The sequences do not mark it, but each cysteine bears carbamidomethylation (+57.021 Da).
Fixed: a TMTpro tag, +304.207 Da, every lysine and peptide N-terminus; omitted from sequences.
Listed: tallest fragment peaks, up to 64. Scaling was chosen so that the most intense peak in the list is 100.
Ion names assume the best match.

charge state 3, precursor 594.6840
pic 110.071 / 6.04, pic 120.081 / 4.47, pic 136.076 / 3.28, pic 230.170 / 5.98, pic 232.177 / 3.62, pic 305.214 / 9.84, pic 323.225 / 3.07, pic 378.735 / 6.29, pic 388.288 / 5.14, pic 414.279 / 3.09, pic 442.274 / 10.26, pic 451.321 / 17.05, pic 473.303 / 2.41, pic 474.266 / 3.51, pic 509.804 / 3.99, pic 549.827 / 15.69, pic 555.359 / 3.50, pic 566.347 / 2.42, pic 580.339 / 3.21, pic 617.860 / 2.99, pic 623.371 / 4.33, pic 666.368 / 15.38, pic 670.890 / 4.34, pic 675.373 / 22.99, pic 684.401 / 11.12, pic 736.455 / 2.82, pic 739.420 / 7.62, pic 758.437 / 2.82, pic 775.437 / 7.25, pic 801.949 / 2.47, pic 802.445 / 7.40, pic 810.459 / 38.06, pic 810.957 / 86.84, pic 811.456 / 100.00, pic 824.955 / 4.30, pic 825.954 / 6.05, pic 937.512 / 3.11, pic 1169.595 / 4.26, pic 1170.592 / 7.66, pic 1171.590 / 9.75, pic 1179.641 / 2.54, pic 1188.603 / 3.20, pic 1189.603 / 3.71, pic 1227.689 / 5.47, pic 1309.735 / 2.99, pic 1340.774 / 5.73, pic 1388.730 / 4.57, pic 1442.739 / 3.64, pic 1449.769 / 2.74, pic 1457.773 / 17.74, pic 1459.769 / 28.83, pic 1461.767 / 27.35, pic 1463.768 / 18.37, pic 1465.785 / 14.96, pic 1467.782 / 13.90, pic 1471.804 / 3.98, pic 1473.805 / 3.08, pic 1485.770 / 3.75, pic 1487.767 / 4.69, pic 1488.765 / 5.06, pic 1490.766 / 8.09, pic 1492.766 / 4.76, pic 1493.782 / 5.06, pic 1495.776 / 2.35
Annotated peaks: nothing assigned
Proposed peptides: no peptide assigned

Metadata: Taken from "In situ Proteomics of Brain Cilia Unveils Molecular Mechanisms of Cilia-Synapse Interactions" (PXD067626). Source species: Mus musculus. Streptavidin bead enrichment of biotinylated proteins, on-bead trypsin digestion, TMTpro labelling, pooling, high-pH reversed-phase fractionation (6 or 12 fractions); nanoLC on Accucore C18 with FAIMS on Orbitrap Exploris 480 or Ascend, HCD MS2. Sample conditions: extract: streptavidin-enriched biotinylated proteins; fraction: fraction 5. For digestion, trypsin was used. Tandem mass spectra were obtained by HCD.